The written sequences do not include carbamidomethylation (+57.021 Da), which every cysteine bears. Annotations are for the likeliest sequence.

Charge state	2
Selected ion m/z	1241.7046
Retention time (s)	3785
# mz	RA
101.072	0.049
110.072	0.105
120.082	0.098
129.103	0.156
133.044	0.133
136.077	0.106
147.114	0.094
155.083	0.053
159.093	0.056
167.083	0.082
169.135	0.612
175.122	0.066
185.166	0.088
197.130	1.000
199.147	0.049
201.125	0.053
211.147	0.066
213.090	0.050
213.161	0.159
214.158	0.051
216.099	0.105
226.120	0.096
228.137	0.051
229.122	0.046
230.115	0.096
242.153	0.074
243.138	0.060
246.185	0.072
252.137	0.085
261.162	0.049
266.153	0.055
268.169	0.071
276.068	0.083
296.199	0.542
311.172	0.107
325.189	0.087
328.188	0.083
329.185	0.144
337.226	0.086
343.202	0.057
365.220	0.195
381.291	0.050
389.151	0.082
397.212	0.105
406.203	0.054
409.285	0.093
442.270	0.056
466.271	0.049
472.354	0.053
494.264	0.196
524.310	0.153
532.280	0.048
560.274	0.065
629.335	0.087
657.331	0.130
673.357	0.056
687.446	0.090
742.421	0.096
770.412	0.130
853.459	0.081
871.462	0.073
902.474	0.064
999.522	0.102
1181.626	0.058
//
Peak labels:
101.072  imm. Q
129.103  y1-H2O+
133.044  imm. C(cam)
136.077  imm. Y
147.114  y1+
169.135  a2+
197.130  b2+
246.185  y2+
252.137  int(PPG)
268.169  int(PGL)
296.199  b3+
311.172  int(QIS-H2O)
325.189  int(LTQ-H2O)
328.188  int(VLD)
329.185  int(QIS)
343.202  int(LTQ)
365.220  int(PPGL)
381.291  a4+
389.151  int(LDC)
397.212  int(PGLE)
406.203  int(LEY)
409.285  b4+
442.270  int(ISQL)
472.354  y4+
494.264  int(PPGLE)
524.310  b5+
560.274  int(PGLEY)
657.331  int(PPGLEY)
673.357  int(PGLEYL)
687.446  y6+
Top hit: PVVLDCPPGLEYLTQISQLLVK - good
PTMs: only the fixed ones
Calculated monoisotopic mass: 2481.3553 Da
Precursor error: +15.9 ppm
Share of listed intensity explained: 65%
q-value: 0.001
Precursor neutral mass: 2481.395 Da
Order taken from the database: P1-V2, C6-I16, S17-Q18

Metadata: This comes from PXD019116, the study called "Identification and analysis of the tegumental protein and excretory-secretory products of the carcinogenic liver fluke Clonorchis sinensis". The study's record names Rattus norvegicus and Clonorchis sinensis. The sample was digested using trypsin. Which instrument? LTQ Orbitrap Elite.